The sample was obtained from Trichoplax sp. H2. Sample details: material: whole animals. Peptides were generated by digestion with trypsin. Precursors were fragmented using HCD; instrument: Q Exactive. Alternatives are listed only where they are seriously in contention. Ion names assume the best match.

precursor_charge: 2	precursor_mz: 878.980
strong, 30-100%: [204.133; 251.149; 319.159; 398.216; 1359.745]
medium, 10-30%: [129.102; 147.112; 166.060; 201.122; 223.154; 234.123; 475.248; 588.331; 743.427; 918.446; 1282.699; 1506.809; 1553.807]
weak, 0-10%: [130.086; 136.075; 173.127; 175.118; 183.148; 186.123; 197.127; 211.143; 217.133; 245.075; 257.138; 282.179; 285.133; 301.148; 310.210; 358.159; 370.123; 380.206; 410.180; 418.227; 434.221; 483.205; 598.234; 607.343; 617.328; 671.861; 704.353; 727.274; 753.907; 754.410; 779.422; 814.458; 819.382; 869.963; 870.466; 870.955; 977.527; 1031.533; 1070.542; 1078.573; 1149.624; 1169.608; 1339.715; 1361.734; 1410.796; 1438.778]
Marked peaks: 147.11 -> y(1) +K, 204.13 -> y(2) +G, 319.16 -> y(3) +N(deam), 418.23 -> y(4) +V, 475.25 -> y(5) +G, 588.33 -> y(6) +I, 607.34 -> y(11)^2, 671.86 -> y(12)^2 +E, 201.12 -> b(2) +SL, 1070.54 -> b(9), 1169.61 -> b(10) +V, 1282.70 -> b(11) +I, 1339.72 -> b(12) +G, 1438.78 -> b(13) +V, 1553.81 -> b(14) +N(deam), 129.10 -> y(1)-H2O, 130.09 -> y(1)-NH3, 186.12 -> y(2)-H2O, 301.15 -> y(3)-H2O, 282.18 -> b(3)-H2O, 173.13 -> a(2), 869.96 -> p-H2O^2, 358.16 -> internal DEL, 870.47 -> p-H2O^2+i
Rank 1: SLVDELRQEVIGVN(deam)GK (strong, 90%)
Molecular formula: C75H129N21O27 | Share of listed intensity explained: 37% | Cleavages seen: 10 of 15 | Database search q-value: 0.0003 | Protein match: Small ribosomal subunit protein RACK1 (TRIADDRAFT_37621, B3RW27) | Precursor neutral mass: 1755.945 Da | Stretches of unproven order: S1-L2, V3-D4, L6-E9